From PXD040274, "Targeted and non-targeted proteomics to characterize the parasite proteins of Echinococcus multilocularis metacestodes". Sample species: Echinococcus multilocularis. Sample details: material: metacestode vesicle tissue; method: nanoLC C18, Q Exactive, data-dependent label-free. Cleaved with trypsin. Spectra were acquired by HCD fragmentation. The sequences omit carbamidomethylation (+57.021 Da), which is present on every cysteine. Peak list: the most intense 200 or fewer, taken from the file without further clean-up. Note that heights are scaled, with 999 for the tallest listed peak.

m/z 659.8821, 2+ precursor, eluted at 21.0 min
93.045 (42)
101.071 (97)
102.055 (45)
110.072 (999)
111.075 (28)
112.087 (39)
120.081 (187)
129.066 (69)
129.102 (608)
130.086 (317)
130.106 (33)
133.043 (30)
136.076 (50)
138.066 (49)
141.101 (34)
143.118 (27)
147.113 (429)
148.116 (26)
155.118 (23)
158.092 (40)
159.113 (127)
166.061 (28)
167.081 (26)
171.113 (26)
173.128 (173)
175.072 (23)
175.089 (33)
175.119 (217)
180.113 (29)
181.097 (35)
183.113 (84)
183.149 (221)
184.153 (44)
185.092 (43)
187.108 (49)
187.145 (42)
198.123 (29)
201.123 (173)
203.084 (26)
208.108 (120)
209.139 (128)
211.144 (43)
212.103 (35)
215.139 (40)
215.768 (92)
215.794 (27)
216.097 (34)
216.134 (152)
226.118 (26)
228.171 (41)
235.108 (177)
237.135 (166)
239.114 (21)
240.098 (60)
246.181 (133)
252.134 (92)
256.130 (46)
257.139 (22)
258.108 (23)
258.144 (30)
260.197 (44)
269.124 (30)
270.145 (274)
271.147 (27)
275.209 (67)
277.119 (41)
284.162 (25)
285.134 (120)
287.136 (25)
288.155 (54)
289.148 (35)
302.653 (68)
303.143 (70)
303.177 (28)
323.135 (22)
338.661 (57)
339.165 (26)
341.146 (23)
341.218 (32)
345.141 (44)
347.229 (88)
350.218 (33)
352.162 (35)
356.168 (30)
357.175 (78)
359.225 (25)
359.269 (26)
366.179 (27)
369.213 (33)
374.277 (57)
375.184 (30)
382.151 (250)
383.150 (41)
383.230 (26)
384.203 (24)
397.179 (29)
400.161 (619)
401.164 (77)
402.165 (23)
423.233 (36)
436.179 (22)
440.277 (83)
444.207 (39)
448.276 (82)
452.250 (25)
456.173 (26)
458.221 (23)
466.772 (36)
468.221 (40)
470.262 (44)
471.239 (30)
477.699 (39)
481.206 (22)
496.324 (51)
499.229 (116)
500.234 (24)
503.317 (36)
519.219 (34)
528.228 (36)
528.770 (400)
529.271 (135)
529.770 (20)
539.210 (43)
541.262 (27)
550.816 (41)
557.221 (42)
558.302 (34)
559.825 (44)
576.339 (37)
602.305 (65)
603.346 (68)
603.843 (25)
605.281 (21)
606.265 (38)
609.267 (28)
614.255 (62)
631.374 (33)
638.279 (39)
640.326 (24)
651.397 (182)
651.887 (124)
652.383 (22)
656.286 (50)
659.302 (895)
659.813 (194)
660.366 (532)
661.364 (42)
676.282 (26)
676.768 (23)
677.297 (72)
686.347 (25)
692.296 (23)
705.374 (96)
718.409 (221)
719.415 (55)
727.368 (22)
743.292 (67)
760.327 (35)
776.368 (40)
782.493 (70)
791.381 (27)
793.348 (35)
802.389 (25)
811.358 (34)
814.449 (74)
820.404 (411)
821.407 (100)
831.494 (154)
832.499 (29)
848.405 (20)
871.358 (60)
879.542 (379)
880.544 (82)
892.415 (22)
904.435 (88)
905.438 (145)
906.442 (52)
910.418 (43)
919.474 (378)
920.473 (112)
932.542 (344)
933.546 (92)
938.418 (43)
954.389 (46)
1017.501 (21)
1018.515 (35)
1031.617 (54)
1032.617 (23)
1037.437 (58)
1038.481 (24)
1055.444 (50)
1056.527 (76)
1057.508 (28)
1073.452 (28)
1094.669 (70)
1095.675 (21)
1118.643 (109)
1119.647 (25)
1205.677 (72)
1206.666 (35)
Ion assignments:
147.113: y1 +K
275.209: y2 +K
374.277: y3 +V
503.317: y4 +E
631.374: y5 +Q
718.409: y6 +S
831.494: y7 +L
932.542: y8 +T
466.772: y8^2
1031.617: y9 +V
1118.643: y10 +S
559.825: y10^2
1205.677: y11 +S
603.346: y11^2
201.123: b2 +IS
288.155: b3 +S
129.102: y1-H2O
130.086: y1-NH3
550.816: y10-H2O^2
183.113: b2-H2O
270.145: b3-H2O
369.213: b4-H2O
470.262: b5-H2O
173.128: a2
339.165: internal-QEV-H2O
345.141: internal-SQE
357.175: internal-QEV
444.207: internal-SQEV
101.071: immonium Q
102.055: immonium E
130.106: y1-H2O+i
148.116: y1+i
271.147: b3-H2O+i
603.843: y11^2+i
719.415: y6+i
832.499: y7+i
933.546: y8+i
1032.617: y9+i
1119.647: y10+i
Ranking:
  ISSVTLSQEVKK	99%
Modifications: none
Calculated monoisotopic mass: 1317.7504 Da
Mass error: -0.6 ppm
Share of listed intensity explained: 24%
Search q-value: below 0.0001
Protein match: Phosphoacetylglucosamine mutase (A0A068Y8R5)
Location: 161-172
Probably mixed in: DFHVDEQTTVK [z=2] - y2 246.181, y3 347.229, b3 400.161, y4 448.276, b4 499.229, y5 576.339, b5 614.255, y6 705.374, y7 820.404, b7 871.358, y8 919.474, y9 1056.527, b9 1073.452